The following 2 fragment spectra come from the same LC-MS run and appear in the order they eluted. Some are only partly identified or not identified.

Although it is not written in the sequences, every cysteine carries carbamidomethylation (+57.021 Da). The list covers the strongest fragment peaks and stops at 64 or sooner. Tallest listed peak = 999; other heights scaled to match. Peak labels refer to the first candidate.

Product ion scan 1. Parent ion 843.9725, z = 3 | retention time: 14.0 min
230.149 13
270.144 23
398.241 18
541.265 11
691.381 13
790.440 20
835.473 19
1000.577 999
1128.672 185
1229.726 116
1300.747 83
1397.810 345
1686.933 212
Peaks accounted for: no assignments
Sequence: no peptide assigned
A peptide near this m/z would explain some peaks: TSTPATKPIVQTSSLR (2+), giving y(7) 790.440, y(9) 1000.577, y(10) 1128.672, y(11) 1229.726, y(13) 1397.810

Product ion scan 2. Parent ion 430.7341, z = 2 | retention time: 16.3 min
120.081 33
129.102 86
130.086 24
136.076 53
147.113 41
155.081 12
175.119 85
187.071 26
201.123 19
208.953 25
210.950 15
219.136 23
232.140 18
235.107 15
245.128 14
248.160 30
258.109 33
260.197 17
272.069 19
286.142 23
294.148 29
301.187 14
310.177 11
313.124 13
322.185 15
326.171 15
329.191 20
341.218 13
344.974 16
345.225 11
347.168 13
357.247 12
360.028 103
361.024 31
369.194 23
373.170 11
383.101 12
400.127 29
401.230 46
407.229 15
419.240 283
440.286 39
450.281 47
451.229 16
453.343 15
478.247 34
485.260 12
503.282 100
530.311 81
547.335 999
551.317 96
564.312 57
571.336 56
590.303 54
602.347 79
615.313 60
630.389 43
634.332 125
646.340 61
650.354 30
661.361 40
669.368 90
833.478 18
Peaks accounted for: no assignments
Sequence: no confident match

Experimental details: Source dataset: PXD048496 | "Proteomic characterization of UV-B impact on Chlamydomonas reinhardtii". The specimen is from Chlamydomonas reinhardtii. The study examines how UV-B exposure changes the proteome of the green alga Chlamydomonas reinhardtii, with attention to photoprotection and light-harvesting complex proteins. Cells were exposed to UV-B or kept under a UV-B-blocking filter, both under dim white light, for 16 h, in three biological replicates each. Sample conditions: material: cells, membrane-enriched pellet; treatment: UV-B; time: 16 h; medium: High Salt Medium. The digesting enzyme was trypsin. The instrument used was Q Exactive HF.